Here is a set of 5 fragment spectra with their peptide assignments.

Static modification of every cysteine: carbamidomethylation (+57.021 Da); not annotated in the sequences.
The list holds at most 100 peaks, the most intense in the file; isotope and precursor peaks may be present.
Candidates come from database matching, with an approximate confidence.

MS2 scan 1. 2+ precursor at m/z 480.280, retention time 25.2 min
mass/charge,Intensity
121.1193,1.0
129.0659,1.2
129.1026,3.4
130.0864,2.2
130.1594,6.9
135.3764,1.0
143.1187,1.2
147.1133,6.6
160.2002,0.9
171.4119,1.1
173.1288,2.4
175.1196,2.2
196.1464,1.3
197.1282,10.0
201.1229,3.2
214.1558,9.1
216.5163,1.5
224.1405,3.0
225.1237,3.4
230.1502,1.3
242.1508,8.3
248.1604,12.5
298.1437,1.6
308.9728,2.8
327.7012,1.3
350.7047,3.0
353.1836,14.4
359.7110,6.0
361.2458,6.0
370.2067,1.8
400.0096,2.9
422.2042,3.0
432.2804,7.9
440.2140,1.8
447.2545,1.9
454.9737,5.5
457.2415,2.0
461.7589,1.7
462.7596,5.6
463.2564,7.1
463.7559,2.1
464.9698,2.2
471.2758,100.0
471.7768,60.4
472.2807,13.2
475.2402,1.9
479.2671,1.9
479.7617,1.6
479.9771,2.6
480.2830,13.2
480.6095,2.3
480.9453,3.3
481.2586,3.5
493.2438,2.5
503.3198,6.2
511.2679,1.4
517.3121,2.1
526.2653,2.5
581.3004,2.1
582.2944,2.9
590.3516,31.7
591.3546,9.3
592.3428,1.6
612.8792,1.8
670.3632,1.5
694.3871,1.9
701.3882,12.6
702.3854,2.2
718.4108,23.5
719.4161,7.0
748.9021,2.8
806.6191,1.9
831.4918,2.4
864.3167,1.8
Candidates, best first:
1. QLQSAAITK (firm, 99%)
Chemical formula: C41H74N12O14
Intensity explained: 78%
Cleavages seen: 8 of 8
Species: Homo sapiens
Residues the ladder does not order: none
Matched peaks: 147.1133 is y1, 248.1604 is y2, 361.2458 is y3, 432.2804 is y4, 503.3198 is y5, 590.3516 is y6, 718.4108 is y7, 359.7110 is y7 2+, 831.4918 is y8, 242.1508 is b2, 370.2067 is b3, 457.2415 is b4, 129.1026 is y1-H2O, 130.0864 is y1-NH3, 230.1502 is y2-H2O, 701.3882 is y7-NH3, 350.7047 is y7-H2O 2+, 224.1405 is b2-H2O, 225.1237 is b2-NH3, 353.1836 is b3-NH3, 440.2140 is b4-NH3, 581.3004 is b6-H2O, 582.2944 is b6-NH3, 694.3871 is b7-H2O, 214.1558 is a2, 471.2758 is parent-H2O 2+, 480.2830 is parent 2+, 471.7768 is parent-H2O 2+ iso1, 472.2807 is parent-H2O 2+ iso2, 591.3546 is y6 iso1, 702.3854 is y7-NH3 iso1, 719.4161 is y7 iso1

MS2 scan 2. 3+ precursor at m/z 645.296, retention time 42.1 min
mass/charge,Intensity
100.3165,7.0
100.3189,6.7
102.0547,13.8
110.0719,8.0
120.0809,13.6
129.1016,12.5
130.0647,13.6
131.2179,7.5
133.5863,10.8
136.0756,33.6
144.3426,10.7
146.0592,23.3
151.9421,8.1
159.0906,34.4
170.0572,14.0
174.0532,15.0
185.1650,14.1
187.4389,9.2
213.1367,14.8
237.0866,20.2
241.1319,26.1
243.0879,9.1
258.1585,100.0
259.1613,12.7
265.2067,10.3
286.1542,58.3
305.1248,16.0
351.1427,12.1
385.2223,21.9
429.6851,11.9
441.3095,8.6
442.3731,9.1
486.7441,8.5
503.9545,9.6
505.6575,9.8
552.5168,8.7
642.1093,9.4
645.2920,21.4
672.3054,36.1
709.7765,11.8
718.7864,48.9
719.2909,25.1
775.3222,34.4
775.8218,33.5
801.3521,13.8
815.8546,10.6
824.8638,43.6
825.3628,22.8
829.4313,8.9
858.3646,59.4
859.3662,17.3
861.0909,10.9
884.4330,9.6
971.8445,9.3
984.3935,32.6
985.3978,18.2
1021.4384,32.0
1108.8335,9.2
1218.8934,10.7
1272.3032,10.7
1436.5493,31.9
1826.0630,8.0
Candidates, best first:
1. WVVIGDENYGEGSSREH (good, 90%)
Chemical formula: C83H120N24O30
Intensity explained: 61%
Cleavages seen: 7 of 16
Species: Homo sapiens
Residues the ladder does not order: W1-V2, G5-N8, G12-H17
Matched peaks: 672.3054 is y6, 801.3521 is y7, 858.3646 is y8, 429.6851 is y8 2+, 1021.4384 is y9, 1436.5493 is y13, 718.7864 is y13 2+, 775.3222 is y14 2+, 824.8638 is y15 2+, 286.1542 is b2, 385.2223 is b3, 709.7765 is y13-H2O 2+, 815.8546 is y15-H2O 2+, 258.1585 is a2, 645.2920 is parent 3+, 102.0547 is immonium E, 110.0719 is immonium H, 136.0756 is immonium Y, 159.0906 is immonium W, 259.1613 is a2 iso1, 719.2909 is y13 2+ iso1, 775.8218 is y14 2+ iso1, 825.3628 is y15 2+ iso1, 859.3662 is y8 iso1

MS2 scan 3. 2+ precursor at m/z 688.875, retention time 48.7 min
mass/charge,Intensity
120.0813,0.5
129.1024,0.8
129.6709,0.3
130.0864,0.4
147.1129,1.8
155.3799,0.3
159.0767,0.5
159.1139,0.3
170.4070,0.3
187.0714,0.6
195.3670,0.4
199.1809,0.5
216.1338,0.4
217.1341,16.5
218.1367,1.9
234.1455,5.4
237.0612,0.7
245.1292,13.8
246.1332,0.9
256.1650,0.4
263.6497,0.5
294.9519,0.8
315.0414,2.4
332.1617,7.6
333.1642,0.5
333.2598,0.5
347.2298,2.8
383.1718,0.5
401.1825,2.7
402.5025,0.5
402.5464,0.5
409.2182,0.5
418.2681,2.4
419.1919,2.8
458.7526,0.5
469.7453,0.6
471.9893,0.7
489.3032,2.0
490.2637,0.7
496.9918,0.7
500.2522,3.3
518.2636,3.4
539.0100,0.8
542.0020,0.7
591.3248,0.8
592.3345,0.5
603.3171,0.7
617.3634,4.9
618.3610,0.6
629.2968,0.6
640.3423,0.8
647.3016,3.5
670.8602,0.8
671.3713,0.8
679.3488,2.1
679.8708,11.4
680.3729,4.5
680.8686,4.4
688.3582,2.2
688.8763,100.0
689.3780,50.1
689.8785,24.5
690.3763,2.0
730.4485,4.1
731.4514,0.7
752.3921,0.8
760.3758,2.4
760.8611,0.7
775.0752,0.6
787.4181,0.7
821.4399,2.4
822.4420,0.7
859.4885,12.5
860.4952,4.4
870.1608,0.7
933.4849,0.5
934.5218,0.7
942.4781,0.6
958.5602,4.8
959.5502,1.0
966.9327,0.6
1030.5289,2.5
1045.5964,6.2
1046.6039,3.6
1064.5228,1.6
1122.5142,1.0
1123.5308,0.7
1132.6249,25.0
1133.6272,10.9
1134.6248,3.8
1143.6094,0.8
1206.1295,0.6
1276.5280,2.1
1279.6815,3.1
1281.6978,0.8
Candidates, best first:
1. PFSSVEIQAALSK (firm, 99%)
Chemical formula: C62H101N15O20
Intensity explained: 90%
Cleavages seen: 12 of 12
Species: Homo sapiens
Residues the ladder does not order: none
Matched peaks: 147.1129 is y1, 234.1455 is y2, 347.2298 is y3, 418.2681 is y4, 489.3032 is y5, 617.3634 is y6, 730.4485 is y7, 859.4885 is y8, 958.5602 is y9, 1045.5964 is y10, 1132.6249 is y11, 1279.6815 is y12, 640.3423 is y12 2+, 245.1292 is b2, 332.1617 is b3, 419.1919 is b4, 518.2636 is b5, 647.3016 is b6, 1030.5289 is b10, 1143.6094 is b11, 129.1024 is y1-H2O, 130.0864 is y1-NH3, 216.1338 is y2-H2O, 401.1825 is b4-H2O, 500.2522 is b5-H2O, 629.2968 is b6-H2O, 217.1341 is a2, 490.2637 is a5, 679.8708 is parent-H2O 2+, 688.8763 is parent 2+, 256.1650 is int. AAL, 120.0813 is immonium F, 218.1367 is a2 iso1, 246.1332 is b2 iso1, 333.1642 is b3 iso1, 618.3610 is y6 iso1, 680.3729 is parent-H2O 2+ iso1, 680.8686 is parent-H2O 2+ iso2, 689.3780 is parent 2+ iso1, 689.8785 is parent 2+ iso2, 690.3763 is parent 2+ iso3, 731.4514 is y7 iso1, 860.4952 is y8 iso1, 1046.6039 is y10 iso1, 1133.6272 is y11 iso1, 1134.6248 is y11 iso2

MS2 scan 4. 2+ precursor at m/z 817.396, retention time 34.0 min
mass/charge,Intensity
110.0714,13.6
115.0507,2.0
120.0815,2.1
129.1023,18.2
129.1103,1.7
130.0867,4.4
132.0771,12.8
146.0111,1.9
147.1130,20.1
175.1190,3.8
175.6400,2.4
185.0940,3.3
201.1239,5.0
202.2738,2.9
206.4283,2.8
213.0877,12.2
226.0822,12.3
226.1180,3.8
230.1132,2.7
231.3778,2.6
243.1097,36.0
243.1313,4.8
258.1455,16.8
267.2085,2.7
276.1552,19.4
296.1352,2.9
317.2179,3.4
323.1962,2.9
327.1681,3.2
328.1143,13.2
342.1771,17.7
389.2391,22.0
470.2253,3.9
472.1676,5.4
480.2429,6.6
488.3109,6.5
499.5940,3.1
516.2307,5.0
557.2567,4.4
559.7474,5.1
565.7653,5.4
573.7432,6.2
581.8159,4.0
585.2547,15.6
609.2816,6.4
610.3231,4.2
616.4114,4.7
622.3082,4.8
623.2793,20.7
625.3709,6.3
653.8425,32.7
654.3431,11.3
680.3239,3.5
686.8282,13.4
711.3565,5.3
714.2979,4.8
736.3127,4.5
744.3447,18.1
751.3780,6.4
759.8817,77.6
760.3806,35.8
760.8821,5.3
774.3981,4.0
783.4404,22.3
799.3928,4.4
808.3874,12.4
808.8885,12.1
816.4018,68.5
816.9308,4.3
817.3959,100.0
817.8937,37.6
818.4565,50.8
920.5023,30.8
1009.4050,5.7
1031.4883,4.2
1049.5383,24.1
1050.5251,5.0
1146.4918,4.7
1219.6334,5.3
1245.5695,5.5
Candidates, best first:
1. DPDSGLEHSAHVLEK (firm, 99%)
Chemical formula: C69H108N20O26
Intensity explained: 67%
Cleavages seen: 13 of 14
Species: Homo sapiens
Residues the ladder does not order: S9-A10
Matched peaks: 147.1130 is y1, 276.1552 is y2, 389.2391 is y3, 488.3109 is y4, 625.3709 is y5, 783.4404 is y7, 920.5023 is y8, 1049.5383 is y9, 581.8159 is y10 2+, 1219.6334 is y11, 610.3231 is y11 2+, 653.8425 is y12 2+, 711.3565 is y13 2+, 759.8817 is y14 2+, 213.0877 is b2, 328.1143 is b3, 472.1676 is b5, 585.2547 is b6, 714.2979 is b7, 1009.4050 is b10, 1146.4918 is b11, 573.7432 is b11 2+, 1245.5695 is b12, 623.2793 is b12 2+, 744.3447 is b14 2+, 129.1023 is y1-H2O, 130.0867 is y1-NH3, 258.1455 is y2-H2O, 751.3780 is y14-NH3 2+, 185.0940 is a2, 557.2567 is a6, 808.3874 is parent-H2O 2+, 817.3959 is parent 2+, 296.1352 is int. HSA, 470.2253 is int. PDSGL, 110.0714 is immonium H, 654.3431 is y12 2+ iso1, 760.3806 is y14 2+ iso1, 760.8821 is y14 2+ iso2, 808.8885 is parent-H2O 2+ iso1, 817.8937 is parent 2+ iso1

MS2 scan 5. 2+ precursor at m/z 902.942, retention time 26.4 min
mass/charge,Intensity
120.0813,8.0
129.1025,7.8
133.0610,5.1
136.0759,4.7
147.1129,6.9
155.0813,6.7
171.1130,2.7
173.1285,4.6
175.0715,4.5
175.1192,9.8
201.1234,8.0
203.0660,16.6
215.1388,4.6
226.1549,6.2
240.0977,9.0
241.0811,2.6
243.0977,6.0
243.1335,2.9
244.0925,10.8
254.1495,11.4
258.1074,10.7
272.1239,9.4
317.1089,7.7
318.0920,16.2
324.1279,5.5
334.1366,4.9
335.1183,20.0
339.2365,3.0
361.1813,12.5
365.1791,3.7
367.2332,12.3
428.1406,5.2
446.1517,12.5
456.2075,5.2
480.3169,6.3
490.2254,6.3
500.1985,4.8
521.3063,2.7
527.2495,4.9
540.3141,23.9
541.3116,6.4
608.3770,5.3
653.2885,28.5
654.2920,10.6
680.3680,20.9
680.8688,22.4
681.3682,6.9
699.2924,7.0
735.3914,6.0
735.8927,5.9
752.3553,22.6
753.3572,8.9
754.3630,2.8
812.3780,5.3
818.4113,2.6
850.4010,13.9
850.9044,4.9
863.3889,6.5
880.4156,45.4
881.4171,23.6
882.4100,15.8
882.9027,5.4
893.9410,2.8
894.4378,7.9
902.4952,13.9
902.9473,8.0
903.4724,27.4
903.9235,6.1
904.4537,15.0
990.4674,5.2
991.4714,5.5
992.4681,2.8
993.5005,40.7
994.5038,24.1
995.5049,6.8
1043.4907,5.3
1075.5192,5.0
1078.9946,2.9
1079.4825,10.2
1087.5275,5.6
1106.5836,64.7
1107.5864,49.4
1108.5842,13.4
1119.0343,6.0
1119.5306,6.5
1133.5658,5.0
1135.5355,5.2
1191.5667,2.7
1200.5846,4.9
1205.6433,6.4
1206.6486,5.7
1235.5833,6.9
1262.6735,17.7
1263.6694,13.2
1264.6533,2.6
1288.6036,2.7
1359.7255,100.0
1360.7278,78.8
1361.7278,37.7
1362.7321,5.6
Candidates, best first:
1. SDN[+0.9840]QPGVLIQVYEGER (good, 85%)
2. SDNQ[+0.9840]PGVLIQVYEGER (speculative, 10%)
Chemical formula: C77H121N21O29
Intensity explained: 68%
Cleavages seen: 13 of 15
Residues the ladder does not order: S1-D2, G14-E15
Matched peaks (top candidate): 175.1192 is y1, 361.1813 is y3, 490.2254 is y4, 653.2885 is y5, 752.3553 is y6, 880.4156 is y7, 993.5005 is y8, 1106.5836 is y9, 1205.6433 is y10, 1262.6735 is y11, 1359.7255 is y12, 680.3680 is y12 2+, 203.0660 is b2, 318.0920 is b3, 446.1517 is b4, 699.2924 is b7, 812.3780 is b8, 863.3889 is y7-NH3, 735.3914 is y13-H2O 2+, 428.1406 is b4-H2O, 175.0715 is a2, 893.9410 is parent-H2O 2+, 155.0813 is int. PG, 244.0925 is int. N[+0.9840]Q, 254.1495 is int. PGV, 367.2332 is int. PGVL, 480.3169 is int. PGVLI, 608.3770 is int. PGVLIQ, 136.0759 is immonium Y, 654.2920 is y5 iso1, 680.8688 is y12 2+ iso1, 681.3682 is y12 2+ iso2, 735.8927 is y13-H2O 2+ iso1, 753.3572 is y6 iso1, 754.3630 is y6 iso2, 881.4171 is y7 iso1, 994.5038 is y8 iso1, 995.5049 is y8 iso2, 1107.5864 is y9 iso1, 1108.5842 is y9 iso2, 1206.6486 is y10 iso1, 1263.6694 is y11 iso1, 1360.7278 is y12 iso1, 1361.7278 is y12 iso2, 1362.7321 is y12 iso3

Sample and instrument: Source species: Homo sapiens. Fragmentation mode: HCD.